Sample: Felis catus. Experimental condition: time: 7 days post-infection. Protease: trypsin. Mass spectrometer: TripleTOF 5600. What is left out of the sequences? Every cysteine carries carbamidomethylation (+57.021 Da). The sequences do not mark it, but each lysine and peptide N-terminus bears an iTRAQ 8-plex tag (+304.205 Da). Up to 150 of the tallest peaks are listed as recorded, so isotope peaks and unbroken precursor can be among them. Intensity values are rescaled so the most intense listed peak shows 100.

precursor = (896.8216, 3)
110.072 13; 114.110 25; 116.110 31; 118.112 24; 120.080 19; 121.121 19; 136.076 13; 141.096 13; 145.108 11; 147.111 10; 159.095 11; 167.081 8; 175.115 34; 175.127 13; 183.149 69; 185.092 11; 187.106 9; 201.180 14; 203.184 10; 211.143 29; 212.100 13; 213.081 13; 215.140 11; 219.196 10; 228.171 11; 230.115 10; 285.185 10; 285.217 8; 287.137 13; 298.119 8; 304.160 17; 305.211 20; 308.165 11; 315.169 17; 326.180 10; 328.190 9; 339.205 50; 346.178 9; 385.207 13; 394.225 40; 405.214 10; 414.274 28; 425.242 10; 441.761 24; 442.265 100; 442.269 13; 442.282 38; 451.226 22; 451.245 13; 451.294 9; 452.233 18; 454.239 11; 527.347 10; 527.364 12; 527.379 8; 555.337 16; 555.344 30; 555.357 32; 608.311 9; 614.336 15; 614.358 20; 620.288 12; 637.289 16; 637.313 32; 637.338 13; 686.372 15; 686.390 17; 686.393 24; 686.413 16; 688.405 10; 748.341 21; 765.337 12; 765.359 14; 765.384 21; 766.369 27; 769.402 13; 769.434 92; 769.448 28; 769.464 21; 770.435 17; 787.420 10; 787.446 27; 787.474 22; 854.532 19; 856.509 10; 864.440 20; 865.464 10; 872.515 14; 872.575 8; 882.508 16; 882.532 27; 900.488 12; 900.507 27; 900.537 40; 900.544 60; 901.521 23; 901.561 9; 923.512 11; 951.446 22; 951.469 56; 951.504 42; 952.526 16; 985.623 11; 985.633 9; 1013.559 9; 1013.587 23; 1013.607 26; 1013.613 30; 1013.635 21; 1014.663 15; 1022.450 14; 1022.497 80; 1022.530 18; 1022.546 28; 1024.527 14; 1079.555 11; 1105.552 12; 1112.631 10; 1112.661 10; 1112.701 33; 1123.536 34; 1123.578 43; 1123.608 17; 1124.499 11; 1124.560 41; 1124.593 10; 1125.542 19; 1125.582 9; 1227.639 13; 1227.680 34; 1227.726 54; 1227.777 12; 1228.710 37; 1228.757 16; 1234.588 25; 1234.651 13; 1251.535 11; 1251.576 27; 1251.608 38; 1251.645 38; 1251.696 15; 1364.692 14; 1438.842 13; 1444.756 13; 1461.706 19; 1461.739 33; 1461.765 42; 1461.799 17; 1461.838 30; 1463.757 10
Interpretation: HLMTLIVDPLQTASVQWFER
How sure: 99%
Other candidates: nothing close
Modifications: only the fixed ones
Monoisotopic mass: 2687.4412 Da
Precursor mass error: +0.7 ppm
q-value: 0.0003
Protein's organism: Felis catus
Fragment ions:
| m/z | ion |
|---|---|
| 110.072 | imm H |
| 114.110 | reporter ion |
| 116.110 | reporter ion |
| 118.112 | reporter ion |
| 121.121 | reporter ion |
| 175.115 | y1+ |
| 287.137 | y2-NH3+ |
| 304.160 | y2+ |
| 305.211 | whole tag |
| 339.205 | internal PLQ |
| 346.178 | internal LMT |
| 394.225 | b4++ |
| 414.274 | a1+ |
| 425.242 | internal IVDP |
| 441.761 | b5-H2O++ |
| 442.269 | b1+ |
| 451.226 | y3+ |
| 527.364 | a2+ |
| 555.357 | b2+ |
| 614.358 | b8++ |
| 620.288 | y4-NH3+ |
| 637.313 | y4+ |
| 686.393 | b3+ |
| 748.341 | y5-NH3+ |
| 765.359 | y5+ |
| 769.434 | b4-H2O+ |
| 770.435 | b4-H2O+ M+1 |
| 787.446 | b4+ |
| 864.440 | y6+ |
| 882.508 | b5-H2O+ |
| 900.537 | b5+ |
| 951.469 | y7+ |
| 951.504 | y16++ |
| 1013.613 | b6+ |
| 1022.497 | y8+ |
| 1105.552 | y9-H2O+ |
| 1112.701 | b7+ |
| 1123.536 | y9+ |
| 1227.726 | b8+ |
| 1234.588 | y10-NH3+ |
| 1251.608 | y10+ |
| 1364.692 | y11+ |
| 1461.739 | y12+ |